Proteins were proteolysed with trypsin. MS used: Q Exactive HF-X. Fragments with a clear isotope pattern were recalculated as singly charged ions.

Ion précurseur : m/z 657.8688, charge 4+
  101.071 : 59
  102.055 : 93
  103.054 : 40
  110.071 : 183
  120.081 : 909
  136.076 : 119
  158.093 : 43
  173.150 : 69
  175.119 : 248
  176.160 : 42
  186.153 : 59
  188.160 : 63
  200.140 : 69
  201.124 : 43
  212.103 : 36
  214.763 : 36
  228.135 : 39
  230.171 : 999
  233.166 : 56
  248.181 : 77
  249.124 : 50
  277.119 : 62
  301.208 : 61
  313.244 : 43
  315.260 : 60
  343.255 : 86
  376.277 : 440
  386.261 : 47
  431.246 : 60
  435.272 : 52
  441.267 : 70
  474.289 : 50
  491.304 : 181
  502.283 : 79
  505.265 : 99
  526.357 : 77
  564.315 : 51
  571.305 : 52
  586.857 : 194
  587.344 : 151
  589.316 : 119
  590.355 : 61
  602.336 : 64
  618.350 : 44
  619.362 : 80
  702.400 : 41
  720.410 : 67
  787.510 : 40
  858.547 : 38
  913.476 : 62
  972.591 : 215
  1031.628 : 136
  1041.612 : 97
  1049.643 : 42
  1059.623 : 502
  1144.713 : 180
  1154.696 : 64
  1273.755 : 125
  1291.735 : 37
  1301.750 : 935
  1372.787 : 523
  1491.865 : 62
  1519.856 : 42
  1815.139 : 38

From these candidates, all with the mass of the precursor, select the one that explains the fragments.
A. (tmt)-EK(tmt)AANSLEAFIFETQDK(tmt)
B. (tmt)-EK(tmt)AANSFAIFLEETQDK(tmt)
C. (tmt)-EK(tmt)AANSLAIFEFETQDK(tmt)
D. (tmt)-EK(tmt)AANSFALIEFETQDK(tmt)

Select A ((tmt)-EK(tmt)AANSLEAFIFETQDK(tmt)). The matched b and y ions number 12 for A, 8 for B, 9 for C and 8 for D.

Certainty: 0.99
Marked peaks:
* 101.071 = Imm-Q
* 102.055 = Imm-E
* 120.081 = Imm-F
* 201.124 = internal SL
* 230.171 = intact tag
* 249.124 = internal FE-CO
* 277.119 = internal FE
* 376.277 = y1
* 491.304 = y2
* 586.857 = b7^2
* 602.336 = y3-NH3
* 619.362 = y3
* 702.400 = y4-H2O
* 720.410 = y4
* 787.510 = b3
* 858.547 = b4
* 972.591 = b5
* 1031.628 = a6
* 1041.612 = b6-H2O
* 1059.623 = b6
* 1154.696 = b7-H2O
* 1273.755 = a8
* 1301.750 = b8
* 1372.787 = b9
* 1491.865 = a10
* 1519.856 = b10